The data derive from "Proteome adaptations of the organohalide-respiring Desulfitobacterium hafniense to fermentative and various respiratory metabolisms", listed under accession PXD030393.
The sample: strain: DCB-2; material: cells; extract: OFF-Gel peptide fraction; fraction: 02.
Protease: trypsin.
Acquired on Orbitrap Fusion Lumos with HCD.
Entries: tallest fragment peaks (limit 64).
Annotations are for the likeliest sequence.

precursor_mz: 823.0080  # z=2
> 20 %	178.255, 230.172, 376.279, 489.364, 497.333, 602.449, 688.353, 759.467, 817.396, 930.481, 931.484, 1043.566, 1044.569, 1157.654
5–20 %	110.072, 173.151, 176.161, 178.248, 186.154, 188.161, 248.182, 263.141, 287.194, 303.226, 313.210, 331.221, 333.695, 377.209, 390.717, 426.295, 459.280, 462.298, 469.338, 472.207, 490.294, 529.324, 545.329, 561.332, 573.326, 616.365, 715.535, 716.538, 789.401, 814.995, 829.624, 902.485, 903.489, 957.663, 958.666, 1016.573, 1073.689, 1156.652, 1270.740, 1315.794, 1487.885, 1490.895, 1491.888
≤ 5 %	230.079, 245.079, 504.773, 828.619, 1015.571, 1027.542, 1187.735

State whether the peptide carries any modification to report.
Yes. To report: a TMT 6/10/11-plex tag on the N-terminus and a TMT 6/10/11-plex tag on K10.

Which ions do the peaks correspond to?
tag ion (230.172), b6 M+1 (931.484), b6 (930.481), y1 (376.279), b5 (817.396), b4 (688.353), b7 (1043.566), y2 (489.364), y3 (602.449), b1 (331.221), b8 (1156.652), a1 (303.226), b2 (459.280), a5 (789.401), a6 M+1 (903.489), a6 (902.485), y4 (715.535), b3 (573.326), internal NDEL (472.207), a3 (545.329), y6 (957.663), a7 (1015.571), y5 (828.619)

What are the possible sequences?
(tmt)-TQNDELIIIK(tmt), secure

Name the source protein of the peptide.
Uncharacterized protein (Dhaf_0982, B8FYF5), residues 31 to 40.

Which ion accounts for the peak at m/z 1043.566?
Identity of m/z 1043.566: b7 - the first 7 residues (TQNDELI), charge 1+.

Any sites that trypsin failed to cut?
No, none.